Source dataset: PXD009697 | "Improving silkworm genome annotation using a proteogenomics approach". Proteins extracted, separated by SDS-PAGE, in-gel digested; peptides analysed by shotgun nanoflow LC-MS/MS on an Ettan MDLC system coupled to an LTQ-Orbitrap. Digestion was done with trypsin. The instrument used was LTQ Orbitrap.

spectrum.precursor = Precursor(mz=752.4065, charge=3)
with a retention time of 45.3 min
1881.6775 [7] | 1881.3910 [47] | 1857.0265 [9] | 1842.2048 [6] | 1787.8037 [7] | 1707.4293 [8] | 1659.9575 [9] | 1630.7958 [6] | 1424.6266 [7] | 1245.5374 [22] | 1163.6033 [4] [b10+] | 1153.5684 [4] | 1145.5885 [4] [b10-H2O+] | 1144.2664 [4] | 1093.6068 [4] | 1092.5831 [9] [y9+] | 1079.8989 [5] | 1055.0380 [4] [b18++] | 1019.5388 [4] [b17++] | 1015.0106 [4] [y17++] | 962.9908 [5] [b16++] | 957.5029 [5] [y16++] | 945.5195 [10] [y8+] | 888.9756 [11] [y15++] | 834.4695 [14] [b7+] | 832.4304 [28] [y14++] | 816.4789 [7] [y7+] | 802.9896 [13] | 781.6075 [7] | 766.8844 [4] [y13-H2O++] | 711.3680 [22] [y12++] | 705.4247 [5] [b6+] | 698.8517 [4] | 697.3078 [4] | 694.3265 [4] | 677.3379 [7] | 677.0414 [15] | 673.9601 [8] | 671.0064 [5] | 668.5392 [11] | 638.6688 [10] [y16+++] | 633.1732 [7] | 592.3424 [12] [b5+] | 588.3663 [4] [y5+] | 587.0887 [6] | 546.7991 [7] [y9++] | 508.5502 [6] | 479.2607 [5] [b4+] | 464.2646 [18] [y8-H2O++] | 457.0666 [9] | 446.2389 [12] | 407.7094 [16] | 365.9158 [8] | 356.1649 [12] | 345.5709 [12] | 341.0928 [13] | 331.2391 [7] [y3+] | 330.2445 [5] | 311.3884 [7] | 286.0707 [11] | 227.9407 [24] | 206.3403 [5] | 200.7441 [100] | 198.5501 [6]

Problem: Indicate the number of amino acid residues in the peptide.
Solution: 19 residues long.

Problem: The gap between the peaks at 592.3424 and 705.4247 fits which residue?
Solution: Gap 113.0823: leucine or isoleucine (L/I), residue mass 113.0841.

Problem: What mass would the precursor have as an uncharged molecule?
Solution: The value is 2254.198 Da, the product of (m/z − 1.00728) and 3.

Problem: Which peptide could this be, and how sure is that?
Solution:
* LLDHILQ[+0.9840]PTMFEDIKEIAK | almost certain